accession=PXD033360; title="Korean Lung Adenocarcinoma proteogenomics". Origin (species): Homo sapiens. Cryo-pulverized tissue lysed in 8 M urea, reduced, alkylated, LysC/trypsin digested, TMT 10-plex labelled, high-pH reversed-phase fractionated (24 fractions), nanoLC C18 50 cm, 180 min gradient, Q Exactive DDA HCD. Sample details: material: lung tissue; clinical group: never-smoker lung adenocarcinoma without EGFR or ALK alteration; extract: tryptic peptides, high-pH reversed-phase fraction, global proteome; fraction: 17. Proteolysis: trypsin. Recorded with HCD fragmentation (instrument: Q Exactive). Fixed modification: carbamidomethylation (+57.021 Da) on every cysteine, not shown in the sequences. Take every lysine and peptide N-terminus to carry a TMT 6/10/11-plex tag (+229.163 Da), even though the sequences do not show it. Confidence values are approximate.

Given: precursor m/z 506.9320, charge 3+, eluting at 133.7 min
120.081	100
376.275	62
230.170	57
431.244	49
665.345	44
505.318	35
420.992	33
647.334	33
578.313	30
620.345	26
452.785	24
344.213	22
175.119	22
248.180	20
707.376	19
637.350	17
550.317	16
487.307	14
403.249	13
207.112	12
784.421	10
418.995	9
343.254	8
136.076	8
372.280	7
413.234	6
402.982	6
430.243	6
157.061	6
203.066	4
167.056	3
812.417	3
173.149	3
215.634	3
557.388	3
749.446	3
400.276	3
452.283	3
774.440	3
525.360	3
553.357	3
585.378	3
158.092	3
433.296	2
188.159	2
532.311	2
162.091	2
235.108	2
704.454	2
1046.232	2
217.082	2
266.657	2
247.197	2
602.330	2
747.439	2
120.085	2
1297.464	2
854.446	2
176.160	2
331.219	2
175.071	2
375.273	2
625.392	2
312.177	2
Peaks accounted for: immonium F = 120.081, internal SD-28 = 175.071, internal SD = 203.066, internal SF-28 = 207.112, cleaved tag = 230.170, internal SF = 235.108, b1 = 344.213, y1 = 376.275, a2 = 403.249, b2-18 = 413.234, b2 = 431.244, y2-18 = 487.307, y2 = 505.318, a3 = 550.317, b3 = 578.313, y3-18 = 602.330, y3 = 620.345, a4 = 637.350, b4-18 = 647.334, b4 = 665.345, y4 = 707.376, a5 = 784.421, b5 = 812.417, y5 = 854.446
Peptide call: NSFSFSDEK (99%)
Precursor mass error: -1.7 ppm
Explained intensity: 73%
Source protein: Regulator of cell cycle RGCC (RGCC, Q9H4X1)
Taxon: Homo sapiens